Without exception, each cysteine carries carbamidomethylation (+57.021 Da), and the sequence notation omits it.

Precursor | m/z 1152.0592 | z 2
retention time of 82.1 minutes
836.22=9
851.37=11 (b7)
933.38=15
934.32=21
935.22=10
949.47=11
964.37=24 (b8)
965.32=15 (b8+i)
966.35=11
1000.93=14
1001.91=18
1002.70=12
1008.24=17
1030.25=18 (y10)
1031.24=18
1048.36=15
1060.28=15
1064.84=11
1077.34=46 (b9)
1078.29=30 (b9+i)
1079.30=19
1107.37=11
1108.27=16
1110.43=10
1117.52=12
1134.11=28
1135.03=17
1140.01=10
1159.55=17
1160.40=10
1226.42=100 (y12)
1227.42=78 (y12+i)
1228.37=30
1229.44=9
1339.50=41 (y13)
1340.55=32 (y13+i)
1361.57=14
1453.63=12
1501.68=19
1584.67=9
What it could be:
#1 LAMQEFMILPVGASSFSEAM[+15.9949]K (prob. 90%)
PTMs: oxidation on M20
Calculated monoisotopic mass: 2302.1047 Da
Explained intensity: 47%
Backbone bonds with an ion: 4 of 20
Precursor neutral mass: 2302.104 Da

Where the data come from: The protease here was trypsin. Fragmentation type: CID. The fragment scans are low resolution (about ±0.5 m/z).